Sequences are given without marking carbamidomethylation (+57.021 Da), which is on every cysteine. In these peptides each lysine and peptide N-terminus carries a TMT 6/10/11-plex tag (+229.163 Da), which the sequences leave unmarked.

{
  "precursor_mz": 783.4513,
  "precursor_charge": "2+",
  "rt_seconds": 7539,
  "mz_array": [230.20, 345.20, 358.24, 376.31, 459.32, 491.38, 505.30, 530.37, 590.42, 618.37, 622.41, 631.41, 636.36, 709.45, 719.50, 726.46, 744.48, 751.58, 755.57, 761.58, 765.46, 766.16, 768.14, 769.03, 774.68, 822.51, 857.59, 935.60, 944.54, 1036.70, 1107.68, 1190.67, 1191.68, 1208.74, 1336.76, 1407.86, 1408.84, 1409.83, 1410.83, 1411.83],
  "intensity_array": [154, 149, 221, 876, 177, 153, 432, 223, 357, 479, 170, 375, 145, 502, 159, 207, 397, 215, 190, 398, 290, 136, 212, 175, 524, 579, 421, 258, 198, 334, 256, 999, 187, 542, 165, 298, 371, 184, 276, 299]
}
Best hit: QTATILSMDK
Confidence: 0.99
PTMs: only the fixed ones | Explained intensity: 58% | Backbone bonds with an ion: 9 of 9 | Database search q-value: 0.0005 | Protein: GTP-binding protein 1 (Gtpbp1, O08582) | Location: 520-529 | Protein's organism: Mus musculus | Stretches of unproven order: none
Peaks accounted for: 358.24 [b1] | 376.31 [y1] | 459.32 [b2] | 491.38 [y2] | 530.37 [b3] | 622.41 [y3] | 631.41 [b4] | 709.45 [y4] | 726.46 [b5-18] | 744.48 [b5] | 774.68 [precursor-18^2] | 822.51 [y5] | 857.59 [b6] | 935.60 [y6] | 944.54 [b7] | 1036.70 [y7] | 1107.68 [y8] | 1190.67 [b9] | 1208.74 [y9]

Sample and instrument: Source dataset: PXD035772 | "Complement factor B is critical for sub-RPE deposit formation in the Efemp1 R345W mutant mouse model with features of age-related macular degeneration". Source organism: Mus musculus. The sample was digested using trypsin. MS2 spectra: CID, acquired on Orbitrap Fusion Lumos. Fragment tolerance: 0.5 m/z.